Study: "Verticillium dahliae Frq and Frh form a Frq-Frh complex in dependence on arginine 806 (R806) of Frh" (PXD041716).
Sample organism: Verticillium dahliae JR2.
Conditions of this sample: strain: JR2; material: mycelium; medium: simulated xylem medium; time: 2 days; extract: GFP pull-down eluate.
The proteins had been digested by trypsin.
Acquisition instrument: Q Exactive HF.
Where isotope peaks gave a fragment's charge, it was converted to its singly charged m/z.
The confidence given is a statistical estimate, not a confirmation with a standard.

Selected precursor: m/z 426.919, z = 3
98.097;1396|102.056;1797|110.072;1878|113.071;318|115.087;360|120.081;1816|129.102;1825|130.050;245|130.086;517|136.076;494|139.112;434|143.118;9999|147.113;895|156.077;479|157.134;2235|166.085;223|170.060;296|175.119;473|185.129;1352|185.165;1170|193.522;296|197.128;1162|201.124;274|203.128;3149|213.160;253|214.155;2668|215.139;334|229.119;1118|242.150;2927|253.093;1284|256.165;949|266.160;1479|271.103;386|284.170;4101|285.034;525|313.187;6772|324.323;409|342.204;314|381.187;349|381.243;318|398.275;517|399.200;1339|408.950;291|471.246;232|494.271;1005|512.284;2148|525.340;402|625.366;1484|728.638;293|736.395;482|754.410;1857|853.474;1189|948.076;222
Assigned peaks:
mz,ion
102.056,E immonium
110.072,H immonium
129.102,y1-H2O+
130.086,y1-NH3+
143.118,a1+
147.113,y1+
157.134,internal AI-CO
185.129,internal AI
185.165,internal IV-CO
201.124,internal VE-CO
213.160,internal IV
214.155,a2+
229.119,internal VE
242.150,b2+
253.093,internal DH
256.165,internal AAI
266.160,y2-H2O+
284.170,y2+
313.187,b3+
342.204,internal IVE
381.187,y3-H2O+
399.200,y3+
471.246,internal EIID
494.271,y4-H2O+
512.284,y4+
525.340,b5+
625.366,y5+
736.395,y6-H2O+
754.410,y6+
853.474,y7+
Shortlist:
1. [Carbamidomethyl]-LAAIVEIIDHK - 75%